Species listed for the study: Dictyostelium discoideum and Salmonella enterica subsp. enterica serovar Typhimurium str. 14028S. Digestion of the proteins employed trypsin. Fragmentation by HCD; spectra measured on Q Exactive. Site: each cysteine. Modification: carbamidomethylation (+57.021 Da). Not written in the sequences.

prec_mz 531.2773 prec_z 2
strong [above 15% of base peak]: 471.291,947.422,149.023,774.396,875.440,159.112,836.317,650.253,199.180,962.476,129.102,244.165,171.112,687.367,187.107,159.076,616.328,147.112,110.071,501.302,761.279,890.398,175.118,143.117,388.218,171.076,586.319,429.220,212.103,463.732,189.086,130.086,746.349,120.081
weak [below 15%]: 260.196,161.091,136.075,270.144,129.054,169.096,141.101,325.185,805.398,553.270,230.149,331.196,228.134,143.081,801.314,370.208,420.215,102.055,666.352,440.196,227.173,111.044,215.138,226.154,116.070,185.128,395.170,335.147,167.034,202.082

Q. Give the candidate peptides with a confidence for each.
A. VSTSADIGSPK, probability 99%

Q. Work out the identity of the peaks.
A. y1-18 at 129.10; y1-17 at 130.09; y1 at 147.11; a2 at 159.11; b2-18 at 169.10; b2 at 187.11; y2-18 at 226.15; y2 at 244.17; b3-18 at 270.14; y3 at 331.20; y4-18 at 370.21; y4 at 388.22; y9-18(2+) at 429.22; y5 at 501.30; y6 at 616.33; y7 at 687.37; y8 at 774.40; y9 at 875.44; y10 at 962.48
Likely also present: IGGSCDPNIK [z=2] - b2 at 171.11; b3 at 228.13; y2 at 260.20; y4 at 471.29; y5 at 586.32; y6 at 746.35; b8 at 801.31; y8 at 890.40; y9 at 947.42